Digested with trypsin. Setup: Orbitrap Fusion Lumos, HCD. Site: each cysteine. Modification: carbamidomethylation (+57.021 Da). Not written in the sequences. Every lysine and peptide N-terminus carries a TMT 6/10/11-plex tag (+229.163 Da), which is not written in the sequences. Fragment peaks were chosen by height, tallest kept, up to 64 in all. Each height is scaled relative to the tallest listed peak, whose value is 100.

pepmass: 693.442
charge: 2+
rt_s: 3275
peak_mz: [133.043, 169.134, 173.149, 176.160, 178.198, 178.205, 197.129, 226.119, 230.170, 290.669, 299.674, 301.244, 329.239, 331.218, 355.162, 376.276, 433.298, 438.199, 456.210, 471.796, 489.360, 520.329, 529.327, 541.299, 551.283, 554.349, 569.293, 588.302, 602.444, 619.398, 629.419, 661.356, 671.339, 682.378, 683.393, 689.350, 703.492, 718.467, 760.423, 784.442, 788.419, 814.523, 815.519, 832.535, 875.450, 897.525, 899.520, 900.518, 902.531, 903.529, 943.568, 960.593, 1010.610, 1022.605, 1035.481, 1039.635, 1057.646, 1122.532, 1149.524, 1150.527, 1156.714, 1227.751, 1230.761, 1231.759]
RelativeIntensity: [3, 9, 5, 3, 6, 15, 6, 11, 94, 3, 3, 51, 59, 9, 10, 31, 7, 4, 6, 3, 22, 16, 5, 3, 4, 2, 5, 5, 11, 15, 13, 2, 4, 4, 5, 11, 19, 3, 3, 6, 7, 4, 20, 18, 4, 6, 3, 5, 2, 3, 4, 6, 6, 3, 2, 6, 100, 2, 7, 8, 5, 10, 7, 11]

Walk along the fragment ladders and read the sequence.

The neutral mass is 1384.869 Da for the 2+ precursor at m/z 693.442.

y series, read from the C-terminus, starting from water plus a proton (19.018):
y1 376.276: +357.258 = K(+229.16)
y2 489.360: +113.084 = L/I
y3 602.444: +113.084 = L/I
y4 703.492: +101.048 = T
y5 832.535: +129.043 = E
y6 960.593: +128.058 = Q
y7 1057.646: +97.053 = P
From: last y ion; to: whole peptide (MH+); difference: 328.23 = V with the terminal +229.16

Stepping through the b ions from the N-terminus, beginning from a proton (1.007):
b1 329.239: +328.232 = V with the terminal +229.16
b3 554.349: +225.110 = tentatively P + Q, order unknown
b4 683.393: +129.044 = E
b5 784.442: +101.049 = T
b6 897.525: +113.083 = L/I
b7 1010.610: +113.085 = L/I
Between the last b ion and the whole peptide (MH+ - H2O): 357.26 = K(+229.16)

The matching sequence is VPQETLLK, which has a calculated mass of 1384.870 Da. These steps cannot tell L from I.

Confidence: 99%
Fragment matches: 226.119 [int PQ], 230.170 [tag ion], 301.244 [a1], 329.239 [b1], 355.162 [int PQE], 376.276 [y1], 456.210 [int PQET], 471.796 [y6-H2O 2+], 489.360 [y2], 529.327 [y7 2+], 554.349 [b3], 569.293 [int PQETL], 602.444 [y3], 682.378 [int PQETLL], 683.393 [b4], 703.492 [y4], 784.442 [b5], 814.523 [y5-H2O], 832.535 [y5], 897.525 [b6], 943.568 [y6-NH3], 960.593 [y6], 1010.610 [b7], 1039.635 [y7-H2O], 1057.646 [y7]
Likely co-fragmented peptide: TPCTVSCNIPVVSGK (3+), giving 433.298 [y2], 520.329 [y3], 588.302 [b3], 619.398 [y4], 689.350 [b4], 718.467 [y5], 788.419 [b5], 815.519 [y6], 875.450 [b6], 1035.481 [b7], 1149.524 [b8]